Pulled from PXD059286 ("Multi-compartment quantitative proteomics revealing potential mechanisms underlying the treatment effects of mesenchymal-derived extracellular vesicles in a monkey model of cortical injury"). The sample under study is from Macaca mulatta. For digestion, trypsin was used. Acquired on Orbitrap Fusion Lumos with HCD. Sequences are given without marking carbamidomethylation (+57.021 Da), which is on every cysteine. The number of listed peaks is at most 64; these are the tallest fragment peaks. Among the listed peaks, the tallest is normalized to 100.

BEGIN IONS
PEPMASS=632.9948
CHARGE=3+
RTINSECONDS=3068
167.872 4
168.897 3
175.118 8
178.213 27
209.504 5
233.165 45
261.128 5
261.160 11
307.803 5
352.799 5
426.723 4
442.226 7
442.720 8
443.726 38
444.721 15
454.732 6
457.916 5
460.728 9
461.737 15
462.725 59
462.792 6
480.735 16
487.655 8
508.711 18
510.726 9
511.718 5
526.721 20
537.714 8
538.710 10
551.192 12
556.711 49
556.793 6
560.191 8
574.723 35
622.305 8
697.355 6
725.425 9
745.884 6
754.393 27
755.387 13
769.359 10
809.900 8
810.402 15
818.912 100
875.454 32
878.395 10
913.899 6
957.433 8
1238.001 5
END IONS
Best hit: FLENENSRSANLHLPR [strong, 90%]
Precursor error: +1.2 ppm; Share of listed intensity explained: 33%; Backbone bonds with an ion: 4 of 15; Measured neutral mass: 1895.963 Da; Order not shown by the fragments: N4-P15
Fragment annotation:
y1	175.118
y13²⁺	754.393
y14²⁺	818.912
y15²⁺	875.454
b2	261.160
y13-NH3²⁺	745.884
y14-H2O²⁺	809.900
y14-NH3²⁺	810.402
a2	233.165